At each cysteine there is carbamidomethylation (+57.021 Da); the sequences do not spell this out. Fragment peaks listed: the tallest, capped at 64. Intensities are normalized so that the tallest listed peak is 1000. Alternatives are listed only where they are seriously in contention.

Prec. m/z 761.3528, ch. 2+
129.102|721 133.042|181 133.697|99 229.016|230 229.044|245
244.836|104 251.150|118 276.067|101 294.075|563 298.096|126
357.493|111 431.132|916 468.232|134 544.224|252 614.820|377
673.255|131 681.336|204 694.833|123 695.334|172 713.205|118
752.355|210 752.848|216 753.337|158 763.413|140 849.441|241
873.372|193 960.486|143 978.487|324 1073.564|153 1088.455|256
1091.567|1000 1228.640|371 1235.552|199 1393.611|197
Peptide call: KGTFSQLSELHCD
Probability: 0.99
Other contenders: none
PTMs: only the fixed ones; Calculated mass: 1520.6929 Da; Mass error: -1.2 ppm; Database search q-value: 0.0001; Protein: Hemoglobin subunit delta (HBD, P02042); Order not fixed by the main ion series: G2-T3, S5-Q6, L7-S8
Explained peaks:
294.075 y2 +CD
431.132 y3 +H
544.224 y4 +L
673.255 y5 +E
873.372 y7 +LS
1088.455 y9 +SQ
1235.552 y10 +F
1393.611 y12 +GT
849.441 b8
978.487 b9 +E
1091.567 b10 +L
1228.640 b11 +H
614.820 b11(2+)
694.833 b12(2+) +C
276.067 y2-18
960.486 b9-18
1073.564 b10-18
752.355 prec-18(2+)
752.848 prec-17(2+)
251.150 int(LH)
298.096 int(HC)
133.042 imm C(cam)
695.334 b12(2+)+i

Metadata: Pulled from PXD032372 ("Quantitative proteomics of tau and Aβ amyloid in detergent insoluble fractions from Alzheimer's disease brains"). The biological source of the sample is Homo sapiens. Recorded for this sample: material: frontal cortex; clinical group: Alzheimer's disease. Enzyme used for proteolysis: Lys-N. Peptides were fragmented with HCD and the spectra were recorded on Orbitrap Eclipse.